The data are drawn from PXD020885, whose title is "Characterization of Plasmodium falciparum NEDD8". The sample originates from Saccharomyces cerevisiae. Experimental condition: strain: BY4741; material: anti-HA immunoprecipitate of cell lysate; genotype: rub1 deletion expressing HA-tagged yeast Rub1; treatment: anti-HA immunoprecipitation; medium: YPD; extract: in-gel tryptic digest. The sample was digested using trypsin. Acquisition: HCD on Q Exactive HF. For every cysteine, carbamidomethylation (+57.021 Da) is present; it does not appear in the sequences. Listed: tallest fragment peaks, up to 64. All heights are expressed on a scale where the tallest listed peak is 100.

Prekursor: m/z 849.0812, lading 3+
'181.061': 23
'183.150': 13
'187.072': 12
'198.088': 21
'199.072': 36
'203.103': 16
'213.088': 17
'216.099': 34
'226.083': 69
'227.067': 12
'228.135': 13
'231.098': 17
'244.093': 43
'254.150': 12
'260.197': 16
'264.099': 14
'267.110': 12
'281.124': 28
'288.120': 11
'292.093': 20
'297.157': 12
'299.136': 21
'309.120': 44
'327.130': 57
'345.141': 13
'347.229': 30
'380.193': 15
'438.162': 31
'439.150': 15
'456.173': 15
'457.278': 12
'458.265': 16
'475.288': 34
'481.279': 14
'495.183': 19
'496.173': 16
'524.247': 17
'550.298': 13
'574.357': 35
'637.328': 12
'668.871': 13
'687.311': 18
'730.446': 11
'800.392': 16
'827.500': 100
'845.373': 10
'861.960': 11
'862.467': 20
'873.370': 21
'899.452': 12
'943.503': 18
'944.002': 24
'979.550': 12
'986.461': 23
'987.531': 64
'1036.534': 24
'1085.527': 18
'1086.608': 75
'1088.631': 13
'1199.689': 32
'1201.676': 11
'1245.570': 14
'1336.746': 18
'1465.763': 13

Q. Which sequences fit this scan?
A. ENTEGEYSGIEHIVCPGVVQSIK
Confidence: almost certain, 99%
Next best: -

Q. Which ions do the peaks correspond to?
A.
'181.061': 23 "?"
'183.150': 13 "?"
'187.072': 12 "int(EG)"
'198.088': 21 "?"
'199.072': 36 "?"
'203.103': 16 "int(TE-CO)"
'213.088': 17 "int(TE-H2O)"
'216.099': 34 "a2"
'226.083': 69 "b2-H2O"
'227.067': 12 "b2-NH3"
'228.135': 13 "int(VQ)"
'231.098': 17 "int(TE)"
'244.093': 43 "b2"
'254.150': 12 "int(PGV)"
'260.197': 16 "y2"
'264.099': 14 "?"
'267.110': 12 "int(EH)"
'281.124': 28 "?"
'288.120': 11 "int(TEG)"
'292.093': 20 "?"
'297.157': 12 "?"
'299.136': 21 "?"
'309.120': 44 "?"
'327.130': 57 "b3-H2O"
'345.141': 13 "b3"
'347.229': 30 "y3"
'380.193': 15 "int(IEH)"
'438.162': 31 "?"
'439.150': 15 "?"
'456.173': 15 "b4-H2O"
'457.278': 12 "y4-H2O"
'458.265': 16 "y4-NH3"
'475.288': 34 "y4"
'481.279': 14 "int(PGVVQ)"
'495.183': 19 "?"
'496.173': 16 "?"
'524.247': 17 "?"
'550.298': 13 "?"
'574.357': 35 "y5"
'637.328': 12 "?"
'668.871': 13 "y12++"
'687.311': 18 "?"
'730.446': 11 "y7"
'800.392': 16 "?"
'827.500': 100 "y8"
'845.373': 10 "?"
'861.960': 11 "y16++"
'862.467': 20 "y16++ isotope"
'873.370': 21 "?"
'899.452': 12 "?"
'943.503': 18 "y17++"
'944.002': 24 "y17++ isotope"
'979.550': 12 "?"
'986.461': 23 "?"
'987.531': 64 "y9"
'1036.534': 24 "y19++"
'1085.527': 18 "?"
'1086.608': 75 "y10"
'1088.631': 13 "?"
'1199.689': 32 "y11"
'1201.676': 11 "?"
'1245.570': 14 "?"
'1336.746': 18 "y12"
'1465.763': 13 "?"

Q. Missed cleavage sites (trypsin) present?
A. No missed cleavages.

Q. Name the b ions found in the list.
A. b2 and b3.

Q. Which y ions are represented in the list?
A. y2, y3, y4, y5, y7, y8, y9, y10, y11, y12, y16, y17 and y19.

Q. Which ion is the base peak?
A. For m/z 827.500, the assignment is y8: the last 8 residues (PGVVQSIK), charge 1+.